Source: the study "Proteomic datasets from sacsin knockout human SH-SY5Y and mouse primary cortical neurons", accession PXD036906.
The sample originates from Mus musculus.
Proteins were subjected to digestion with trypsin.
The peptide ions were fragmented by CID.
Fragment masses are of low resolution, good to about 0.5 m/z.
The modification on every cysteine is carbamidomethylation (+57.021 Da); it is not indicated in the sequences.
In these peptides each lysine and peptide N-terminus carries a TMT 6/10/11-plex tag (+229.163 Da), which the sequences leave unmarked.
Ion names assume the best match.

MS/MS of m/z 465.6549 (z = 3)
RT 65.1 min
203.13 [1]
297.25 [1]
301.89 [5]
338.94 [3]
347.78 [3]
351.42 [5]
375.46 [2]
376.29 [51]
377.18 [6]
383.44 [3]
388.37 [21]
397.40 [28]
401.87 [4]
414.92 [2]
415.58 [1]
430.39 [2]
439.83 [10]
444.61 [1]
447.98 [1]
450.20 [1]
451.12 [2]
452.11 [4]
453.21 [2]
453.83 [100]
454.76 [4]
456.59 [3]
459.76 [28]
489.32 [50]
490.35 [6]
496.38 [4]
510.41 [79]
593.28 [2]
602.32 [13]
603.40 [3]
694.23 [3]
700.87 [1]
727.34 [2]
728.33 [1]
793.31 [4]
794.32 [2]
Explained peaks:
y1 +K	376.29
y2 +L	489.32
y3 +L	602.32
y4^2+ +V	351.42
y5^2+ +T	401.87
b4	694.23
b4^2+	347.78
b5 +V	793.31
b5^2+	397.40
b6^2+ +L	453.83
b7^2+ +L	510.41
b5-H2O^2+	388.37
a2	452.11
prec-H2O^3+	459.76
y1 isotope	377.18
y2 isotope	490.35
y3 isotope	603.40
b5 isotope	794.32
Proposed peptides:
1. HLLTVLLK (99%)
Calculated mass: 1393.9427 Da
Bonds covered: 5 of 7
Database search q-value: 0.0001
From protein: E3 ubiquitin-protein ligase UBR4 (Ubr4, A2AN08)
Protein positions: 4500-4507
Organism: Mus musculus
Measured neutral mass: 1393.943 Da